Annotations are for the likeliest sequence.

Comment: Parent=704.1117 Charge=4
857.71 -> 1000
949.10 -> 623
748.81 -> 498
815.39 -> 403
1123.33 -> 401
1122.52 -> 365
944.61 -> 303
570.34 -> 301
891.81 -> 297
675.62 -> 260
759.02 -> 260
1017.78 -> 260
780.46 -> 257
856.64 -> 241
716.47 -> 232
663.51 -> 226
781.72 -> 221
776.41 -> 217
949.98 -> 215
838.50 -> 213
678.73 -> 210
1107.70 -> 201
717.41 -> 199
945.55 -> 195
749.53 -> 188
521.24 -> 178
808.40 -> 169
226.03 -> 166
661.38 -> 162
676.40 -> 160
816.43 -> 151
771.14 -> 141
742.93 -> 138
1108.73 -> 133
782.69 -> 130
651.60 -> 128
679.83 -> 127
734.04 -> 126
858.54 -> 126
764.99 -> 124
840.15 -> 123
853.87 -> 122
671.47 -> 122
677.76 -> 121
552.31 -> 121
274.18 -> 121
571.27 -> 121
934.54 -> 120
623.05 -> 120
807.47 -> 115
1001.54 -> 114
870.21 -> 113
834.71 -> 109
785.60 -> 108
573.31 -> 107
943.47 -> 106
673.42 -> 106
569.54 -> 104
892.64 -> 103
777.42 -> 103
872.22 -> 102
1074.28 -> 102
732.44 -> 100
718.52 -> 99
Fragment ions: y6 716.47 | y7 815.39 | y8 944.61 | y9 1107.70 | y11^2 651.60 | y14^2 856.64 | y16^2 949.10 | y17^2 1017.78 | y18^2 1074.28 | y19^2 1122.52 | y19^3 748.81 | y23^3 857.71 | b6 570.34 | b8 780.46 | b13^2 675.62 | b15^2 785.60 | b16^2 853.87 | y10^2 or b12-H2O^2 623.05 | y13^2 or b15-H2O^2 776.41 | b6 isotope 571.27 | y7 isotope 816.43 | y8 isotope 945.55 | y9 isotope 1108.73
Peptide: DKGGLVPLHNAC[+57.0215]SYGHYEVTELLLK, firm
Modifications: carbamidomethylation on C12
Molecular formula: C126H197N33O38S
Explained intensity: 50%
Backbone bonds with an ion: 13 of 24
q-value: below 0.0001
Precursor neutral mass: 2812.418 Da
Order taken from the database: D1-K2, G3-V6, N10-A11, C12-S13, T20-K25

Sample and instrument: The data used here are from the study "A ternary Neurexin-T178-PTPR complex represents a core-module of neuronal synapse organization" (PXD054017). Species in the dataset: Mus musculus and Rattus norvegicus. Experimental condition: material: brain membrane fraction; treatment: affinity purification with anti-NRX1A; method: Orbitrap Elite, CID top10. Enzyme: trypsin. Fragment masses are of low resolution, good to about 0.5 m/z.